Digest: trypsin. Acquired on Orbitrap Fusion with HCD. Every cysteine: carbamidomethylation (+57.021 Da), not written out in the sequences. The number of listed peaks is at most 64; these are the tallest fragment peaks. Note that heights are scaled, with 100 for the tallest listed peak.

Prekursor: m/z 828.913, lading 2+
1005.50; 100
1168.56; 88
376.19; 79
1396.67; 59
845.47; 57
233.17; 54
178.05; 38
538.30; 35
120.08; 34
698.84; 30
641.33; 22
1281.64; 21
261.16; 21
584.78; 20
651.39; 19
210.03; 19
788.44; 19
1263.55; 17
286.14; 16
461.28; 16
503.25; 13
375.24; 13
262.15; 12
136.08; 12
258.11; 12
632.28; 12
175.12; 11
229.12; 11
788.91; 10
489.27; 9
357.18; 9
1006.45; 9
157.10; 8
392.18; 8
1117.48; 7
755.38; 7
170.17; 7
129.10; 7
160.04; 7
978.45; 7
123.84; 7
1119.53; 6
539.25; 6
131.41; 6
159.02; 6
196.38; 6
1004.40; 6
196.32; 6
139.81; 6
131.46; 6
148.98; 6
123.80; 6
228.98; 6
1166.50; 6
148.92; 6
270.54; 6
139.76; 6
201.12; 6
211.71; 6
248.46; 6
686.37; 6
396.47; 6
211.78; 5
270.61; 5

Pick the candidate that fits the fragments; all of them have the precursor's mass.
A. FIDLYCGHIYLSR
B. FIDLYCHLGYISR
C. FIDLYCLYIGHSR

Candidate A.

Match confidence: 0.99
Assigned peaks: 120.08: imm(F), 136.08: imm(Y), 175.12: y1, 201.12: internal LS, 229.12: internal ID, 233.17: a2, 261.16: b2, 262.15: y2, 375.24: y3, 376.19: b3, 392.18: internal DLY, 461.28: a4, 489.27: b4, 503.25: y8^2, 538.30: y4, 584.78: y9^2, 641.33: y10^2, 651.39: y5, 698.84: y11^2, 755.38: y12^2, 788.44: y6, 845.47: y7, 978.45: a8, 1005.50: y8, 1006.45: b8, 1119.53: b9, 1168.56: y9, 1281.64: y10, 1396.67: y11